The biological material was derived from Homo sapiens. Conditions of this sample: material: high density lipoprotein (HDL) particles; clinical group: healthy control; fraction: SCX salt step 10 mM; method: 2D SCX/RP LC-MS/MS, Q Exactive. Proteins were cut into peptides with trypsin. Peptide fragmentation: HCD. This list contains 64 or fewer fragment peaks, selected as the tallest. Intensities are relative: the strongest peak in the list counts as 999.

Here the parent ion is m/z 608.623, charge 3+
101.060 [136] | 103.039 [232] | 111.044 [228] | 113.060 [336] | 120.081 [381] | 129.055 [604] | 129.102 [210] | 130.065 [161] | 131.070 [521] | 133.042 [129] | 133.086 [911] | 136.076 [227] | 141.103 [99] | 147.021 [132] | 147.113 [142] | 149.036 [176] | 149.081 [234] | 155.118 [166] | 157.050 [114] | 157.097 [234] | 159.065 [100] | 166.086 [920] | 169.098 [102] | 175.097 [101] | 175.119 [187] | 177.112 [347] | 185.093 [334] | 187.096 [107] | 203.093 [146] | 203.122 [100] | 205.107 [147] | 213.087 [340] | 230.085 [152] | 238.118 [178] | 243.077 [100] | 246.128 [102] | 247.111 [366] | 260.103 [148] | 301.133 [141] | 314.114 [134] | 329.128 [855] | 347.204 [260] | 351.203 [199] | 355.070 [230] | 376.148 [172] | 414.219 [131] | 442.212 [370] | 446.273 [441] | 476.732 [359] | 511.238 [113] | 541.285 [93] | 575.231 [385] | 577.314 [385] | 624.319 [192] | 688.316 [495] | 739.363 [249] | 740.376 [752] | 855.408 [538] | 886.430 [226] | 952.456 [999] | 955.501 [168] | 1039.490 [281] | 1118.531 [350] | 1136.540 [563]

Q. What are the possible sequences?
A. VM[+15.9949]PAC[+57.0215]LPSPDYMVTAR
Certainty: confident, 99%

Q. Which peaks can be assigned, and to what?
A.
  175.119 y1 +R
  347.204 y3 +TA
  446.273 y4 +V
  577.314 y5 +M
  740.376 y6 +Y
  855.408 y7 +D
  952.456 y8 +P
  476.732 y8^2
  1039.490 y9 +S
  1136.540 y10 +P
  247.111 b2 +VM[+15.9949]
  575.231 b5 +PAC[+57.0215]
  688.316 b6 +L
  511.238 y9-H2O^2
  1118.531 y10-H2O
  351.203 b4-CH4SO
  624.319 b6-CH4SO
  329.128 int PAC[+57.0215]
  376.148 int PDY
  442.212 int PAC[+57.0215]L
  133.042 Imm-C(cam)
  136.076 Imm-Y

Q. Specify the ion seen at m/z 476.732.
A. The ion observed at m/z 476.732 is y8^2. It represents the last 8 residues (PDYMVTAR), charge 2+.

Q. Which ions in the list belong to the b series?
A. b2, b5 and b6.

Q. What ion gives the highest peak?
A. m/z 952.456, ion y8, the last 8 residues (PDYMVTAR), charge 1+.